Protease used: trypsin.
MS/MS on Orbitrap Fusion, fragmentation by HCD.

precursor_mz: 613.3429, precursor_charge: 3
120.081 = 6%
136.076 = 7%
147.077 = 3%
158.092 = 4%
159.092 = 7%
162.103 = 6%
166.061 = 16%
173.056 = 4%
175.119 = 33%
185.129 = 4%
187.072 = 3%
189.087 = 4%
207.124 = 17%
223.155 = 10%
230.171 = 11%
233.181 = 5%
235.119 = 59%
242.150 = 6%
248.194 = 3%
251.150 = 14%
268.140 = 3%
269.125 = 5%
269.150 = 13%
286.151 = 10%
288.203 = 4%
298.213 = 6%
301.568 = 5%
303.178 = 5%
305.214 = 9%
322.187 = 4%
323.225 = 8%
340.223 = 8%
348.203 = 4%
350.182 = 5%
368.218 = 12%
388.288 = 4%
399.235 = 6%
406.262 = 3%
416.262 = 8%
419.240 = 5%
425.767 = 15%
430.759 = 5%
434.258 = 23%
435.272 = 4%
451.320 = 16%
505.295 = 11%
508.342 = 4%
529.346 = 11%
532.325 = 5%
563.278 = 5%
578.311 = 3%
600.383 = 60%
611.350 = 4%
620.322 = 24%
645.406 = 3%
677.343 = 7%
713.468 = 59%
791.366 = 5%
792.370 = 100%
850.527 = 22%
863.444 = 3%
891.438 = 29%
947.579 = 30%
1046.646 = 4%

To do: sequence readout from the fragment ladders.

Converting the precursor at m/z 613.3429 (3+) to neutral mass gives 1837.007 Da.

y series, C-terminal residue first, counted from water plus a proton (19.018):
y1 175.119: +156.101 = R
y2 303.178: +128.059 = Q
y3 416.262: +113.084 = L/I
y4 529.346: +113.084 = L/I
y5 600.383: +71.037 = A
y6 713.468: +113.085 = L/I
y7 850.527: +137.059 = H
y8 947.579: +97.052 = P
y9 1046.646: +99.067 = V
From the end of the y ladder to the whole peptide (MH+): 791.37 = a gap that this step does not resolve

b ions read from the N-terminal end; the starting point is a proton (1.007):
b1 434.258: +433.251 = E with the terminal +304.21
b2 505.295: +71.037 = A
b3 620.322: +115.027 = D
b4 677.343: +57.021 = G
b5 792.370: +115.027 = D
b6 891.438: +99.068 = V

Calculated mass 1837.002 Da; matched peptide (tmtpro)-EADGDVPHLALLQR. The steps do not tell L from I, so the letters chosen there are not shown by the ladders.

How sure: 99%
Peak identities: 175.119 (y1), 303.178 (y2), 416.262 (y3), 529.346 (y4), 600.383 (y5), 713.468 (y6), 850.527 (y7), 425.767 (y7^2), 947.579 (y8), 1046.646 (y9), 434.258 (b1), 505.295 (b2), 620.322 (b3), 677.343 (b4), 792.370 (b5), 891.438 (b6), 563.278 (b8^2), 158.092 (y1-NH3), 286.151 (y2-NH3), 399.235 (y3-NH3), 406.262 (a1), 863.444 (a6), 173.056 (DG internal), 185.129 (LA internal), 187.072 (AD internal), 207.124 (PH-CO internal), 223.155 (HL-CO internal), 235.119 (PH internal), 242.150 (LQ internal), 251.150 (HL internal), 298.213 (LAL internal), 322.187 (HLA internal), 348.203 (PHL internal), 419.240 (PHLA internal), 435.272 (HLAL internal), 532.325 (PHLAL internal), 645.406 (PHLALL internal), 305.214 (cleaved tag)